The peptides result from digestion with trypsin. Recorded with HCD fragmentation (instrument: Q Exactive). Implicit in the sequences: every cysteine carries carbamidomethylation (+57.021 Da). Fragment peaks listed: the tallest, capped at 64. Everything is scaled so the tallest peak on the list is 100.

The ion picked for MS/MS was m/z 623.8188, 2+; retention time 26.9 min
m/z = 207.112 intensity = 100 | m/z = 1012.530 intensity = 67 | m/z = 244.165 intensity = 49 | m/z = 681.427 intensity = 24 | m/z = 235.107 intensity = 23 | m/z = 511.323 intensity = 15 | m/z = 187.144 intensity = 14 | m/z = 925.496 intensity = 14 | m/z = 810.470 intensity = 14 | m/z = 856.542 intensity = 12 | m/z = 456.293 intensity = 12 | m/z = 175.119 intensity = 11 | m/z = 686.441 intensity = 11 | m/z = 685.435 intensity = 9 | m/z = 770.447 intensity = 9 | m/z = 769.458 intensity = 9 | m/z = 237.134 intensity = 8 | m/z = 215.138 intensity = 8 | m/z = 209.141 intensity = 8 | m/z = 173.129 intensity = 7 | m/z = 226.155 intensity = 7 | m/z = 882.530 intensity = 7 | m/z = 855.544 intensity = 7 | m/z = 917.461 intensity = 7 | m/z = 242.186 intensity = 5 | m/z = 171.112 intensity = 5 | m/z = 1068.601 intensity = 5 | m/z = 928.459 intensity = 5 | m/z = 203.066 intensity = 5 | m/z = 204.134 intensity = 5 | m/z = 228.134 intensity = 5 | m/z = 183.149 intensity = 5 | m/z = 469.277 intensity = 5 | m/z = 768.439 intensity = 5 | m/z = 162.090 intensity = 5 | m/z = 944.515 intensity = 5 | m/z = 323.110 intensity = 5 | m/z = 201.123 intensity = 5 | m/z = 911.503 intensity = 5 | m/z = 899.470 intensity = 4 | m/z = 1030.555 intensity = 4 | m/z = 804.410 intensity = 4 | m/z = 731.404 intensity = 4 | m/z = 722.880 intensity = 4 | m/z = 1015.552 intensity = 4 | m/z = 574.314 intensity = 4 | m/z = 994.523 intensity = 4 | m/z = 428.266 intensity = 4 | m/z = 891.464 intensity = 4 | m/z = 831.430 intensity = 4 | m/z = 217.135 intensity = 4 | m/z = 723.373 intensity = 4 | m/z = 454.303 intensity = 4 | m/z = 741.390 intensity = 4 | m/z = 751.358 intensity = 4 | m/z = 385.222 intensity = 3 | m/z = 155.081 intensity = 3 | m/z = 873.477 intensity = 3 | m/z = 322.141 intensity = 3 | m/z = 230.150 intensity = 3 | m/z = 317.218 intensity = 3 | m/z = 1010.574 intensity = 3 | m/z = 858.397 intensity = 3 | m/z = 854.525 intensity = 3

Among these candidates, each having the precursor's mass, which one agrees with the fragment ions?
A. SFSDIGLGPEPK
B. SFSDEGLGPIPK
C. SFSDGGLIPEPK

The answer is SFSDEGLGPIPK, option B.

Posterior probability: 0.99
Identified fragments: [(244.165, "y2"), (454.303, "y4"), (511.323, "y5"), (681.427, "y7"), (810.470, "y8"), (925.496, "y9"), (1012.530, "y10"), (235.107, "b2"), (322.141, "b3"), (226.155, "y2-18"), (994.523, "y10-18"), (207.112, "a2"), (155.081, "internal-GP"), (171.112, "internal-GL"), (203.066, "internal-SD"), (228.134, "internal-GLG")]